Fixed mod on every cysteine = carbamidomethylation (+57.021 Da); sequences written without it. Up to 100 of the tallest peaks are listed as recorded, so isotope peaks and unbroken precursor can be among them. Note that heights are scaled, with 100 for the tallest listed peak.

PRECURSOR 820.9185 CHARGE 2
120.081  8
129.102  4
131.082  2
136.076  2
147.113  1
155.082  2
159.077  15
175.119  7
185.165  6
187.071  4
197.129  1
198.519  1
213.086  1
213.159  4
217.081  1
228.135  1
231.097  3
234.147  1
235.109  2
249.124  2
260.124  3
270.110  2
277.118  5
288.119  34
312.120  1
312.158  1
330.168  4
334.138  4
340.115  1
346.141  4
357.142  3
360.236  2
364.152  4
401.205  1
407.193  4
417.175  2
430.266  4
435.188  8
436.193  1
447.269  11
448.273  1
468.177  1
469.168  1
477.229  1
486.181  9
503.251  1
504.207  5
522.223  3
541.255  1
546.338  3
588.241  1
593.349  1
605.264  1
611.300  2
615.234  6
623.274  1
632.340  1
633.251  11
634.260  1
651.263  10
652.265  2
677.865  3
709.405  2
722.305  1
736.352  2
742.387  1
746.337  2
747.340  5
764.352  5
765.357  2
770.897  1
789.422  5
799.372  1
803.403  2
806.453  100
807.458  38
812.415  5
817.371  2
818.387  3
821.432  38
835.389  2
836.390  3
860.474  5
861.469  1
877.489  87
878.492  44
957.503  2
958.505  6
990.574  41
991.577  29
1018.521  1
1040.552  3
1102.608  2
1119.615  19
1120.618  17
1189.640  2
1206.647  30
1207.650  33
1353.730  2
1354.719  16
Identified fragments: 175.119 = y1, 360.236 = y3, 447.269 = y4, 546.338 = y5, 709.405 = y6, 806.453 = y7, 877.489 = y8, 990.574 = y9, 1119.615 = y10, 1206.647 = y11, 1353.730 = y12, 159.077 = b2, 288.119 = b3, 435.188 = b4, 522.223 = b5, 651.263 = b6, 764.352 = b7, 835.389 = b8, 789.422 = y7-NH3, 860.474 = y8-NH3, 270.110 = b3-H2O, 417.175 = b4-H2O, 504.207 = b5-H2O, 633.251 = b6-H2O, 746.337 = b7-H2O, 817.371 = b8-H2O, 131.082 = a2, 260.124 = a3, 407.193 = a4, 736.352 = a7, 812.415 = parent-NH3 2+, 187.071 = int. GE, 217.081 = int. SE, 235.109 = int. FS, 249.124 = int. EF-CO, 277.118 = int. EF, 312.158 = int. SEI-H2O, 330.168 = int. SEI, 334.138 = int. GEF, 346.141 = int. EFS-H2O, 364.152 = int. EFS, 401.205 = int. SEIA, 632.340 = int. PYVSGK, 120.081 = imm. F, 136.076 = imm. Y, 436.193 = b4 13C, 448.273 = y4 13C, 634.260 = b6-H2O 13C, 652.265 = b6 13C, 765.357 = b7 13C, 807.458 = y7 13C, 878.492 = y8 13C, 991.577 = y9 13C, 1120.618 = y10 13C, 1207.650 = y11 13C
Candidate: TGEFSEIAPYVSGKR
Estimated confidence: 0.99
Modified residues: none; Formula: C73H113N19O24; Precursor mass error: +1.1 ppm; Explained intensity: 81%; Neutral mass: 1639.822 Da; Stretches of unproven order: T1-G2, G13-K14

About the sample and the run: The sample is from Sordaria macrospora. Experimental condition: strain: R19027 (wild type); genotype: wild type; genome: PRJNA391581; material: mycelium; time: 7 days; medium: BMM liquid medium; method: trypsin digestion, pH 8. The proteins were cleaved with trypsin.